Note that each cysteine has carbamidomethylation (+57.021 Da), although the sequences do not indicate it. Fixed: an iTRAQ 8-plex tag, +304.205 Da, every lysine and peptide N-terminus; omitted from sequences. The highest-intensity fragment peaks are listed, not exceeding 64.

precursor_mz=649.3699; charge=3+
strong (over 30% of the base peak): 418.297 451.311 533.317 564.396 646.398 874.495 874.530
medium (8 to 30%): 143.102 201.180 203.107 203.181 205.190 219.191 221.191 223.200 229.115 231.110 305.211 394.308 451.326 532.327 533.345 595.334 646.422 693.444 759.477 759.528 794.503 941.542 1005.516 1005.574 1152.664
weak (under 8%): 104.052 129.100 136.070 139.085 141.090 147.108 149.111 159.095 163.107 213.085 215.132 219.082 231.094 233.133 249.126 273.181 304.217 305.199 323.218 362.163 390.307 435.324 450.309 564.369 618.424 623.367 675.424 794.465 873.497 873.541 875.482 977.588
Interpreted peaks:
104.052,immonium M
213.085,int. TE-H2O
229.115,int. DI
231.094,int. TE
305.211,tag ion
390.307,a1
418.297,b1
451.311,y1
533.317,b2
564.396,y2
618.424,a3
646.398,b3
675.424,y3-H2O
693.444,y3
759.477,b4
794.503,y4
874.530,b5
941.542,y5
1005.574,b6
Call: LDILDMFTEIK (high)
Precursor mass error: -9.1 ppm
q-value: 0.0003
Taxon: Felis catus
Observed mass: 1945.088 Da
Residues the ladder does not order: none

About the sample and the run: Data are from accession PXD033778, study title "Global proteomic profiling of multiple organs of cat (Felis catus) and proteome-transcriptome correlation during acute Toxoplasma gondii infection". The sample analysed here came from Felis catus. Proteins were cut into peptides with trypsin. Instrument = TripleTOF 5600.